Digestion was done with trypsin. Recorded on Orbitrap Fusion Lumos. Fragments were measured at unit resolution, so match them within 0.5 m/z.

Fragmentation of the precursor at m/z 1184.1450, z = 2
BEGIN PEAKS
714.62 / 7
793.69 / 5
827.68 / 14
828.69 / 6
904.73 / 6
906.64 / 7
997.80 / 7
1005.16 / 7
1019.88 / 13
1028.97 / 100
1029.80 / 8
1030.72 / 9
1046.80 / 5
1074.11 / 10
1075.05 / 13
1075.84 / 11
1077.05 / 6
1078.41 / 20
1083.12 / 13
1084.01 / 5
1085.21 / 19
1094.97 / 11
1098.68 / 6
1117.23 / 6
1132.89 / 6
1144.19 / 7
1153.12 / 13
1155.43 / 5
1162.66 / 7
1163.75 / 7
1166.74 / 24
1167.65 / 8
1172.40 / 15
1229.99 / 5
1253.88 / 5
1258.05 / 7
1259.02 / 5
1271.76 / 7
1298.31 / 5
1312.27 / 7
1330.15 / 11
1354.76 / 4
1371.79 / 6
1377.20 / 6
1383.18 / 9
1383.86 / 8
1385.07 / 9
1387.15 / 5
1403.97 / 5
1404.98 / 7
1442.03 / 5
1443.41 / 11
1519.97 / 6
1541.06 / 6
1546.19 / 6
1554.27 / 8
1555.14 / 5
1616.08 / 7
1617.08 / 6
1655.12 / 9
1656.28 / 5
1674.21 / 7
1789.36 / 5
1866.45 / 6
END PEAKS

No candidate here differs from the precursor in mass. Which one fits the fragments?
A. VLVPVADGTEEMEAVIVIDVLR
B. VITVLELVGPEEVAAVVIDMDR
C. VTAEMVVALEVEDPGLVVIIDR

A, peptide VLVPVADGTEEMEAVIVIDVLR. b and y ions with a match: 13 for A, 2 for B and 6 for C.

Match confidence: confident
Assigned peaks: {"1028.97": "y19^2+", "1078.41": "y20^2+", "827.68": "y7", "997.80": "y9", "714.62": "y6", "828.69": "y7 M+1"}